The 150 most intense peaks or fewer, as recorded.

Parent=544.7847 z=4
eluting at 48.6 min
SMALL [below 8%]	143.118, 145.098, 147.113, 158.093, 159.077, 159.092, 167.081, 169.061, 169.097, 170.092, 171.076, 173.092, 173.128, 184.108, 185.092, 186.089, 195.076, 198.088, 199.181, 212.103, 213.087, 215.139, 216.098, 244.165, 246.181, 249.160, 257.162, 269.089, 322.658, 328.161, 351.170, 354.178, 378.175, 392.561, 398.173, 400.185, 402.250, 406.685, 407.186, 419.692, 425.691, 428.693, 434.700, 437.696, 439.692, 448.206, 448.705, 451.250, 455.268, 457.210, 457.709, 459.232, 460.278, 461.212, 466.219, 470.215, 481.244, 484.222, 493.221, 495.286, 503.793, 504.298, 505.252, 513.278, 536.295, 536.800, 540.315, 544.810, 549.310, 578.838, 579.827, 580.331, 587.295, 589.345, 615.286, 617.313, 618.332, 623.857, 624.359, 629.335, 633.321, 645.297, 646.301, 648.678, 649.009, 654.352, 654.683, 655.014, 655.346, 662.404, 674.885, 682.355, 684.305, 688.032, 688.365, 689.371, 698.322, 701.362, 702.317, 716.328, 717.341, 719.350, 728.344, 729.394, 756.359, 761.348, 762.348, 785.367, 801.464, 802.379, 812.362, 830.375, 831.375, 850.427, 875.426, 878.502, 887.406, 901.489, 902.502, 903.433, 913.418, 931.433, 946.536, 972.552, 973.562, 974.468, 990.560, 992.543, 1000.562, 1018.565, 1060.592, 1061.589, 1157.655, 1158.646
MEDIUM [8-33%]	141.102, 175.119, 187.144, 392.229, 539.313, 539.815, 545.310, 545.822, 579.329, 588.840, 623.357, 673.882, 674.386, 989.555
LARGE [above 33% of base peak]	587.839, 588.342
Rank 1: GGTSREGGQTAPASTRLFQVR
P(correct): 99%
Modifications: none | Elemental formula: C90H150N32O31 | Calculated mass: 2175.1145 Da | Explained intensity: 69% | Backbone bonds with an ion: 15 of 20 | Measured neutral mass: 2175.110 Da | Order not fixed by the main ion series: S4-R5, E6-G7, T15-R16, Q19-V20
Matched peaks: 587.839: y10²⁺ | 588.342: y10²⁺ M+1 | 175.119: y1 | 588.840: y10²⁺ M+2 | 539.313: y9²⁺ | 673.882: y12²⁺ | 623.357: y11²⁺ | 674.386: y12²⁺ M+1 | 141.102: int. AP-CO | 539.815: y9²⁺ M+1 | 579.329: y10-NH3²⁺ | 392.229: y10³⁺ | 989.555: y8-NH3 | 169.097: int. AP | 830.375: b9 | 623.857: y11²⁺ M+1 | 702.317: b8 | 579.827: y10-NH3²⁺ M+1 | 1060.592: y9-NH3 | 654.352: y18³⁺ | 503.793: y8²⁺ | 654.683: y18³⁺ M+1 | 457.210: b10-H2O²⁺ | 913.418: b10-H2O | 674.885: y12²⁺ M+2 | 802.379: a9 | 540.315: y9²⁺ M+2 | 158.093: y1-NH3 | 662.404: y5 | 549.310: y4 | 645.297: b7 | 1061.589: y9-NH3 M+1 | 460.278: y7²⁺ | 624.359: y11²⁺ M+2 | 504.298: y8²⁺ M+1 | 459.232: b5 | 990.560: y8-NH3 M+1 | 655.014: y18³⁺ M+2 | 589.345: y10²⁺ M+3 | 812.362: b9-H2O | 216.098: b3 | 145.098: int. TA-CO | 684.305: b8-H2O | 831.375: b9 M+1 | 655.346: y18³⁺ M+3 | 198.088: b3-H2O | 406.685: b9-H2O²⁺ | 513.278: int. PASTR | 931.433: b10 | 257.162: y2-NH3 | 729.394: y13-NH3²⁺ | 688.032: y19³⁺ | 903.433: a10 | 580.331: y10-NH3²⁺ M+2 | 392.561: y10³⁺ M+1 | 1157.655: y10-NH3 | 402.250: y3 | 159.077: int. GT | 457.709: b10-H2O²⁺ M+1 | 493.221: b11-NH3²⁺ | 646.301: b7 M+1 | 578.838: y10-H2O²⁺ | 466.219: b10²⁺ | 186.089: int. GQ | 495.286: y8-NH3²⁺ | 173.092: int. TA

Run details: Organism of origin: Equus caballus. enzyme=trypsin. The method of fragmentation was HCD.